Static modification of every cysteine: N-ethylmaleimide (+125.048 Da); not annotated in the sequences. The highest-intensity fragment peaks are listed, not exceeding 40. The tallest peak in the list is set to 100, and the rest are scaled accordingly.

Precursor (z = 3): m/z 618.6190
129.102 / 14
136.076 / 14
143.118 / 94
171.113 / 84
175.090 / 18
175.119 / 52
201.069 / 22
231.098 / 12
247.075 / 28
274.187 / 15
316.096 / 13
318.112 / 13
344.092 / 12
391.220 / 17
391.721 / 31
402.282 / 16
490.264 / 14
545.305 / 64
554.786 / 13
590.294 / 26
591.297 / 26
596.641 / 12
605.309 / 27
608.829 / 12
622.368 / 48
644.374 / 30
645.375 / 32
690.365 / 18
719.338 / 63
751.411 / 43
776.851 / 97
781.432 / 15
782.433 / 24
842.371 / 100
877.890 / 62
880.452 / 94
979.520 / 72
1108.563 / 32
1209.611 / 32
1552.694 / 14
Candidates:
* VAMDCTEVEEGYKVR (0.99)
Modifications: only the fixed ones
Elemental formula: C78H124N20O28S2
Theoretical neutral mass: 1852.8335 Da
Matched intensity: 75%
Backbone bonds with an ion: 13 of 14
Observed mass: 1852.835 Da
Order not shown by the fragments: G11-Y12
Matched peaks:
m/z 842.37: y13++
m/z 776.85: y12++
m/z 880.45: y7
m/z 143.12: a2
m/z 171.11: b2
m/z 979.52: y8
m/z 719.34: y11++
m/z 877.89: y14++
m/z 175.12: y1
m/z 622.37: y5
m/z 751.41: y6
m/z 1209.61: y10
m/z 1108.56: y9
m/z 247.08: int MD
m/z 605.31: y10++
m/z 402.28: y3
m/z 274.19: y2
m/z 136.08: Imm-Y
m/z 1552.69: y12
m/z 490.26: y8++
m/z 554.79: y9++
m/z 318.11: int AMD
m/z 316.10: int DC-CO
m/z 231.10: int TE
m/z 344.09: int DC

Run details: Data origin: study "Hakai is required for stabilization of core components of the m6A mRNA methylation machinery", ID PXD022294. Sampled organism(s): Drosophila melanogaster. Recorded for this sample: strain: S2R+; material: cells; genotype: control knockdown (lacZ dsRNA). Proteolysis: trypsin. Instrument and fragmentation method: Q Exactive Plus, HCD.